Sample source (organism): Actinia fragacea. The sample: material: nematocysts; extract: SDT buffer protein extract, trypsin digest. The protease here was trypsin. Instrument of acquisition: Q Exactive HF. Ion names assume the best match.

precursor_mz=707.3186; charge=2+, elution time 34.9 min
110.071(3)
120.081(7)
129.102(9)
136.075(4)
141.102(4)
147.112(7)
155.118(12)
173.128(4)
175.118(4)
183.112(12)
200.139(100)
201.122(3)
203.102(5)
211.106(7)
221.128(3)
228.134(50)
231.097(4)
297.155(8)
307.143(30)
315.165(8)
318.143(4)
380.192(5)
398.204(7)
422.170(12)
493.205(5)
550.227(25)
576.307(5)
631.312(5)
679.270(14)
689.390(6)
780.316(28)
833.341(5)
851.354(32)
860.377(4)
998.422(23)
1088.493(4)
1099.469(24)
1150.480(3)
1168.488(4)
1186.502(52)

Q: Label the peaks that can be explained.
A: {"y1": 147.11, "y2": 307.14, "y3": 422.17, "y4": 493.21, "y5": 550.23, "y6": 679.27, "y7": 780.32, "y8": 851.35, "y9": 998.42, "y10": 1099.47, "y11": 1186.50, "b2": 228.13, "b3": 315.17, "y1-H2O": 129.10, "y8-H2O": 833.34, "y11-H2O": 1168.49, "b2-NH3": 211.11, "b3-H2O": 297.16, "b4-H2O": 398.20, "a2": 200.14, "internal LS-CO": 173.13, "internal LS-H2O": 183.11, "internal LS": 201.12, "internal TE-CO": 203.10, "internal TE": 231.10, "imm(F)": 120.08}

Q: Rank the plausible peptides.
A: NLSTFATEGADC[Carbamidomethyl]K
Confidence: firm, 99%

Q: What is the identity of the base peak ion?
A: What appears at m/z 200.139 is a2, namely the first 2 residues (NL), charge 1+, minus CO.

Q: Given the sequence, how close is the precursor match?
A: The calculated value is m/z 707.3194, and the resulting error is -1.1 ppm.